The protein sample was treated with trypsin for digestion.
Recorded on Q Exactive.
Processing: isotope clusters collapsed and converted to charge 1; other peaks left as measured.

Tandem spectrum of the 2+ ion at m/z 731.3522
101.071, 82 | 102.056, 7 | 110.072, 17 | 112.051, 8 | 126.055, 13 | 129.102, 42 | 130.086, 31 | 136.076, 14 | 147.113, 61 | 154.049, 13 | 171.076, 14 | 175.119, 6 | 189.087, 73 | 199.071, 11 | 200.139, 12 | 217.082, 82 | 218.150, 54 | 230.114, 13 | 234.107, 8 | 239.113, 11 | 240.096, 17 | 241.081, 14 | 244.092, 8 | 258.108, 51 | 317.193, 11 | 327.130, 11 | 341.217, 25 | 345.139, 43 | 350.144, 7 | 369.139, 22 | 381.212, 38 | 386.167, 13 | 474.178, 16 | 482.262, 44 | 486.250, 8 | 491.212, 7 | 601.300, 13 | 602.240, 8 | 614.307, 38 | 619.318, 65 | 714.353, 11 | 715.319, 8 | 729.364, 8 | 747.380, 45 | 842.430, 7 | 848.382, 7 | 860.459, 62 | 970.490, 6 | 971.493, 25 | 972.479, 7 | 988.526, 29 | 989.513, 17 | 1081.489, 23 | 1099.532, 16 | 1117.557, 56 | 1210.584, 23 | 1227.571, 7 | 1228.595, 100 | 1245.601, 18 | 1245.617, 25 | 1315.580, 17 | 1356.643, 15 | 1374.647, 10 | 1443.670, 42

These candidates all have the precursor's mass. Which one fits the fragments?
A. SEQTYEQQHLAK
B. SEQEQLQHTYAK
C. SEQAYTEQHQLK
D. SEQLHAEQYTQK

Candidate B, SEQEQLQHTYAK. Matching the b and y ions to the spectrum gives 8 for A, 18 for B, 7 for C and 7 for D.

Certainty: very strong
Assigned peaks: 1228.595 y10-17, 217.082 b2, 101.071 immonium Q, 189.087 a2, 619.318 y5, 860.459 y7, 147.113 y1, 1117.557 y9, 218.150 y2, 258.108 internal EQ, 747.380 y6, 482.262 y4, 345.139 b3, 129.102 y1-18, 614.307 y10-18(2+), 381.212 y3, 130.086 y1-17, 988.526 y8, 971.493 y8-17, 1245.617 y10, 1081.489 b9, 240.096 internal EQ-18, 110.072 immonium H, 1315.580 b11, 474.178 b4, 1099.532 y9-18, 1356.643 y11-18, 136.076 immonium Y, 386.167 internal QEQ, 601.300 y5-18, 230.114 internal EQ-28, 200.139 y2-18, 199.071 b2-18, 327.130 b3-18, 239.113 internal HT, 1374.647 y11, 715.319 b6, 602.240 b5, 729.364 y6-18, 486.250 y8-17(2+), 102.056 immonium E